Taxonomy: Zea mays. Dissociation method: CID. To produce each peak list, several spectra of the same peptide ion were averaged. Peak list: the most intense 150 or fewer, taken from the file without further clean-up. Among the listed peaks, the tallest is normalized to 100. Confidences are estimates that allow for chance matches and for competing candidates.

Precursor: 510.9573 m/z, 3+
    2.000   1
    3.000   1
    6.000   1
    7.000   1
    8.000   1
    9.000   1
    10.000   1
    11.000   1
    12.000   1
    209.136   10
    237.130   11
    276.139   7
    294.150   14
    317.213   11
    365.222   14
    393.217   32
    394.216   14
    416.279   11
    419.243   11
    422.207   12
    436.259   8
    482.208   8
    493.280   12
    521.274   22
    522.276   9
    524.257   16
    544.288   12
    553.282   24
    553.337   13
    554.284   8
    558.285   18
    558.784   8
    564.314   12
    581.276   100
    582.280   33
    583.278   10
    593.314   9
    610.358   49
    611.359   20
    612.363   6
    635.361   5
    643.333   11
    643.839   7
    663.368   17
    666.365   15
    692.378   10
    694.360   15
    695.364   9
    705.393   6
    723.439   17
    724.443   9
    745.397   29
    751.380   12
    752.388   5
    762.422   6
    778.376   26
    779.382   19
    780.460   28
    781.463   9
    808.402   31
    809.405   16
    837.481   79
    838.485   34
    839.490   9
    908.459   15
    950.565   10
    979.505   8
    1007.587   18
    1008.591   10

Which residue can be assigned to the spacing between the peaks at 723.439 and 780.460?
Delta = 57.021; match: glycine (G) (residue mass 57.021).

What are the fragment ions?
209.136 [a2], 237.130 [b2], 276.139 [b3-H2O], 294.150 [b3], 317.213 [y3], 365.222 [a4], 393.217 [b4], 394.216 [b4 isotope], 416.279 [y4], 419.243 [y9^2], 524.257 [b5], 553.282 [a6], 553.337 [y5], 554.284 [a6 isotope], 558.285 [b12^2], 558.784 [b12^2 isotope], 581.276 [b6], 582.280 [b6 isotope], 583.278 [b6 2nd isotope], 610.358 [y6], 611.359 [y6 isotope], 612.363 [y6 2nd isotope], 643.333 [b14^2], 643.839 [b14^2 isotope], 666.365 [a7], 694.360 [b7], 695.364 [b7 isotope], 723.439 [y7], 724.443 [y7 isotope], 751.380 [b8], 752.388 [b8 isotope], 780.460 [y8], 781.463 [y8 isotope], 808.402 [b9], 809.405 [b9 isotope], 837.481 [y9], 838.485 [y9 isotope], 839.490 [y9 2nd isotope], 950.565 [y10], 1007.587 [y11], 1008.591 [y11 isotope]

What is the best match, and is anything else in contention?
HVGVMGLGGLGHVAVK - 99%

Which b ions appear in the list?
b2, b3, b4, b5, b6, b7, b8, b9, b12 and b14.

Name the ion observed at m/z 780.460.
The identity of the m/z 780.460 peak is y8: the last 8 residues (GLGHVAVK), charge 1+.

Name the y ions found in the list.
y3, y4, y5, y6, y7, y8, y9, y10 and y11.